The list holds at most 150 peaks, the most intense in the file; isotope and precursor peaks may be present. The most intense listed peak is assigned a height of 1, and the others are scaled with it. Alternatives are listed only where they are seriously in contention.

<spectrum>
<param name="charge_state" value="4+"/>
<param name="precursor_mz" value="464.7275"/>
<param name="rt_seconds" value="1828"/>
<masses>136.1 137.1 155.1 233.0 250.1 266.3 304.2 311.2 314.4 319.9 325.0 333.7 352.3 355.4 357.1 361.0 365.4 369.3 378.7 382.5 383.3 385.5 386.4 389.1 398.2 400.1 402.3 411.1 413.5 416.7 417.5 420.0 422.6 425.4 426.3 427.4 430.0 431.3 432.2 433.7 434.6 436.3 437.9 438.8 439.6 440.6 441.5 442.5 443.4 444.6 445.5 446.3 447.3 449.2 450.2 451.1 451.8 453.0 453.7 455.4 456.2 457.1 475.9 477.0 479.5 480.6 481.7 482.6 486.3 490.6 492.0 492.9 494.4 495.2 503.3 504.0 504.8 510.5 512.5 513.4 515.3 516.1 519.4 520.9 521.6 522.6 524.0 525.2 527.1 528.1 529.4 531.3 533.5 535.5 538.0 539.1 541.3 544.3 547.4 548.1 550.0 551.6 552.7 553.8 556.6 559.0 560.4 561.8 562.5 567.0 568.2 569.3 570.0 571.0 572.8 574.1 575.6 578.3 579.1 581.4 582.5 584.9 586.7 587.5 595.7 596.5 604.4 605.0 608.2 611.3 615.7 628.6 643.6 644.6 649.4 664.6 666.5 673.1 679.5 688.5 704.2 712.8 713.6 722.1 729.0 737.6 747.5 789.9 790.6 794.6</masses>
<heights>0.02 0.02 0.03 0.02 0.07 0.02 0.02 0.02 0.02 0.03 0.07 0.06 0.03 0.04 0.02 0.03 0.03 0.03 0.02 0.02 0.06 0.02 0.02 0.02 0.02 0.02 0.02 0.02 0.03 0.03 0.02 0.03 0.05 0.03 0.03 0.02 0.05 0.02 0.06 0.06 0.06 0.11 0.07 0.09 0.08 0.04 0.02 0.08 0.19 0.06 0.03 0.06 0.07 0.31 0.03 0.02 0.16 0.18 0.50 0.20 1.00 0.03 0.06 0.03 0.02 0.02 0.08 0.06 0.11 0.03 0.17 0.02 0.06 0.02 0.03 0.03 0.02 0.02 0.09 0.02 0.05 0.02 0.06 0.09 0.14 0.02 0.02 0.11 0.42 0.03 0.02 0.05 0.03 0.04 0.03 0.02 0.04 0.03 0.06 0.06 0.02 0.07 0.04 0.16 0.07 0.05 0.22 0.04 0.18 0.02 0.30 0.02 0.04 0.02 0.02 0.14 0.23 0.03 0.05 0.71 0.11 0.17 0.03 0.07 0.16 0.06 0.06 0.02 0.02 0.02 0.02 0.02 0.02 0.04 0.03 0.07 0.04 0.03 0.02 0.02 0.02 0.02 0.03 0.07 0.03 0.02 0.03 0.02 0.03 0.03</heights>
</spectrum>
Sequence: NYK(+8)DHANELNHEVEK(+8)
Confidence in the match: 0.99
Elemental formula: C66[13C]12H118N20[15N]4O28; Monoisotopic mass: 1854.8831 Da; Precursor mass error: -1.2 ppm; Intensity explained: 24%; Bonds covered: 8 of 14; Species: Staphylococcus aureus; Neutral mass: 1854.881 Da; Order taken from the database: K3-A6, N7-E8, L9-H11
Marked peaks:
136.1	imm. Y
155.1	y1+
383.3	y3+
438.8	y7++
449.2	b11+++
492.0	b12+++
512.5	y4+
513.4	y4+ 13C
525.2	b13+++
527.1	y13+++
560.4	y9++
568.2	b14+++
581.4	y14+++

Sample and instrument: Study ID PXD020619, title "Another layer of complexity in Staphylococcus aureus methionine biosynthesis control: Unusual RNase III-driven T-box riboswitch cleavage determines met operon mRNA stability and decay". Derived from Staphylococcus aureus subsp. aureus str. Newman. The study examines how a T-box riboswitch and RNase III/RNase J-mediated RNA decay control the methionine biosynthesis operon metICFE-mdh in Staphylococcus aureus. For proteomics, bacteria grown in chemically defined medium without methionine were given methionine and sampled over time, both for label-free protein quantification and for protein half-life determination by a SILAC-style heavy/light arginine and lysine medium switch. The protease used was trypsin. Spectra were acquired by CID fragmentation. Low-resolution MS/MS; allow 0.5 m/z on fragment masses.